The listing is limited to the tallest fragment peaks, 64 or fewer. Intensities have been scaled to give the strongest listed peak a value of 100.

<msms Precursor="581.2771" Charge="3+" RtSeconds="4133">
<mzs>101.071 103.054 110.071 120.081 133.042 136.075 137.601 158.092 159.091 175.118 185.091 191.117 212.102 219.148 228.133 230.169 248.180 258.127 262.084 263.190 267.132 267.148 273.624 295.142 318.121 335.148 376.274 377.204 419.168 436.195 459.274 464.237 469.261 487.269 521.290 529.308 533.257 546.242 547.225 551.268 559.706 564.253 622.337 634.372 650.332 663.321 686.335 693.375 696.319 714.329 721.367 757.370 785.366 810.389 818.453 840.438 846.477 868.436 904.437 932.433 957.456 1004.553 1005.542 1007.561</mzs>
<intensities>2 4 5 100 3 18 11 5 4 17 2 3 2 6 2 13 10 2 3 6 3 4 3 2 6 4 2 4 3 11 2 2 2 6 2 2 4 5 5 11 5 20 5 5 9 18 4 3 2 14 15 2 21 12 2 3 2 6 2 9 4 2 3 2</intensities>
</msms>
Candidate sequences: {"[TMT6plex]-M[Oxidation]SSYAFFVQTC[Carbamidomethyl]R": "confident, 99%"}
Mods: a TMT 6/10/11-plex tag on the N-terminus, oxidation on M1 and carbamidomethylation on C11
Elemental formula: C74[13C]4H117N18[15N]O22S2
Monoisotopic mass: 1740.8167 Da
Precursor mass error: -4.1 ppm
Intensity explained: 79%
Cleavages seen: 11 of 11
Neutral mass: 1740.809 Da
Residues whose order the peaks leave open: none
Peak identities: 101.071 (Imm-Q); 120.081 (Imm-F); 133.042 (Imm-C(cam)); 136.075 (Imm-Y); 158.092 (y1-NH3); 175.118 (y1); 228.133 (internal VQ); 230.169 (tag ion); 262.084 (internal TC[Carbamidomethyl]); 267.148 (internal FF-CO); 273.624 (y4-H2O++); 295.142 (internal FF); 318.121 (y2-NH3); 335.148 (y2); 377.204 (b1); 419.168 (y3-NH3); 436.195 (y3); 464.237 (b2); 487.269 (b3-CH4SO); 533.257 (b3-H2O); 546.242 (y4-H2O); 547.225 (y4-NH3); 551.268 (b3); 564.253 (y4); 650.332 (b4-CH4SO); 663.321 (y5); 686.335 (a4); 696.319 (b4-H2O); 714.329 (b4); 721.367 (b5-CH4SO); 757.370 (a5); 785.366 (b5); 810.389 (y6); 868.436 (b6-CH4SO); 904.437 (a6); 932.433 (b6); 957.456 (y7)

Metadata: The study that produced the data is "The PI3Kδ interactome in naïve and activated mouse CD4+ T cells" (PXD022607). Organism: Mus musculus. Streptavidin pull-down of p110δ-AviTag or control from lysates; in-gel trypsin digestion; TMT10plex labelling; high-pH reversed-phase fractionation; nLC-MS/MS on Q Exactive Plus with HCD. The sample: material: CD4+ T cell blasts; extract: streptavidin affinity purification; mixed: p110δ-AviTag vs control pull-down, unstimulated vs TCR-stimulated. The digesting enzyme was trypsin. Instrument: Q Exactive Plus; fragmentation: HCD.